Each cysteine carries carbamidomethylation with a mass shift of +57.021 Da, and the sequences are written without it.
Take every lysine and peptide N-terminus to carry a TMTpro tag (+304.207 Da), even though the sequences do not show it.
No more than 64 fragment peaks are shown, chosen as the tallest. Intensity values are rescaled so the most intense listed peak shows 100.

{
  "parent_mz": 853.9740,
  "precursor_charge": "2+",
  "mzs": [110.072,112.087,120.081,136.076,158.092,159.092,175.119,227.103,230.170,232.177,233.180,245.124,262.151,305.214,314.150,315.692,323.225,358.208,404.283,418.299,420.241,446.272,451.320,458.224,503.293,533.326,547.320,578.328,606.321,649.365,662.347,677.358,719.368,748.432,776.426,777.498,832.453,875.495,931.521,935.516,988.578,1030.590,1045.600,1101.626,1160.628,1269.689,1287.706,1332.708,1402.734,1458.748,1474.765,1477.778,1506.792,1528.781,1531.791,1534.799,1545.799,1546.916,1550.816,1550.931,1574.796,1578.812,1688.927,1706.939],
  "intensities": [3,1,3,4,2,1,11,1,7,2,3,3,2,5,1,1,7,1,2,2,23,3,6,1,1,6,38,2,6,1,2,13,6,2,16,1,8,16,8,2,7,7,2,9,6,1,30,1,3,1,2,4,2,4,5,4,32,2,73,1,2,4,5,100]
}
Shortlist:
#1 DWAVVLGDTAISR: 99%
PTMs: only the fixed ones; Monoisotopic mass: 1705.9324 Da; Intensity explained: 63%; Protein: SPRY domain-containing protein 4 (SPRYD4, A0A9F2KWT1); Residues: 75-87; Precursor neutral mass: 1705.933 Da
Assignments: 112.09 is R-NH3 immonium, 158.09 is y1-NH3+, 159.09 is W immonium, 175.12 is y1+, 245.12 is y2-NH3+, 262.15 is y2+, 305.21 is whole tag, 358.21 is y3-NH3+, 420.24 is b1+, 446.27 is y4+, 547.32 is y5+, 578.33 is a2+, 606.32 is b2+, 649.37 is a3+, 662.35 is y6+, 677.36 is b3+, 719.37 is y7+, 748.43 is a4+, 776.43 is b4+, 832.45 is y8+, 875.50 is b5+, 931.52 is y9+, 988.58 is b6+, 1030.59 is y10+, 1045.60 is b7+, 1101.63 is y11+, 1160.63 is b8+, 1269.69 is y12-H2O+, 1287.71 is y12+, 1332.71 is b10+, 1706.94 is p+

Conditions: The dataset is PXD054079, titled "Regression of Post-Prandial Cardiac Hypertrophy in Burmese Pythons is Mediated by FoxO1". The sample analysed here came from Python bivittatus. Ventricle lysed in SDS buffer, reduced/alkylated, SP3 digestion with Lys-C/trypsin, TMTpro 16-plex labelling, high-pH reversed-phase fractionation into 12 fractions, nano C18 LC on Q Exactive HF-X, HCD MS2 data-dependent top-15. Digestion protease: trypsin. Instrument for these spectra: Q Exactive HF-X. Note that fragments of known charge are reported as if singly charged.